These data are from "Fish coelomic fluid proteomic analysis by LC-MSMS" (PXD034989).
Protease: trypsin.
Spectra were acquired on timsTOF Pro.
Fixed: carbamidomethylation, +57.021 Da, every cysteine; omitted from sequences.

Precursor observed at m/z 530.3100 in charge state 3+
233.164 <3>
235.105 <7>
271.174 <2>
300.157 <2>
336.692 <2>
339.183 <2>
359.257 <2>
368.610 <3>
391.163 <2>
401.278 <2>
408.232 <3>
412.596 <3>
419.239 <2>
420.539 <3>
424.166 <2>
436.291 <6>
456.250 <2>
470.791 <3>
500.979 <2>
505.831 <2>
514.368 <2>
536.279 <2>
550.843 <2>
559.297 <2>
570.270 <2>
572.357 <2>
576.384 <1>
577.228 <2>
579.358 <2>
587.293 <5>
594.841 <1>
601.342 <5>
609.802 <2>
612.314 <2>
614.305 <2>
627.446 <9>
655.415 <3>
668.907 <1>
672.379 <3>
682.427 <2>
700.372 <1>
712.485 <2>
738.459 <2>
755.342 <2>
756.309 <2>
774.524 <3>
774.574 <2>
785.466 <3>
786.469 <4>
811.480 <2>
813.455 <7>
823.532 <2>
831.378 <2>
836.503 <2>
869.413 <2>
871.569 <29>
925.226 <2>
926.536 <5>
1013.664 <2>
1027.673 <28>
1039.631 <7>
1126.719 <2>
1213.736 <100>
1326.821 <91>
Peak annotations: 235.105: a2, 271.174: y2-NH3, 300.157: internal IAD, 436.291: y7 2+, 505.831: y8-NH3 2+, 514.368: y4, 627.446: y5, 774.524: y6, 871.569: y7, 1027.673: y8, 1213.736: y10, 1326.821: y11
Proposed peptide: DFIADRPFLLLIR
Est. probability: 0.99
Modifications: none; Elemental formula: C76H121N19O18; Mass error: -3.5 ppm; Intensity explained: 69%; Backbone bonds with an ion: 7 of 12; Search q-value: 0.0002; From protein: Antithrombin-III (LOC113064844, A0A6P6M6Q7); Protein positions: 418-430; Observed mass: 1587.908 Da; Order not shown by the fragments: D1-F2, A4-D5, L10-R13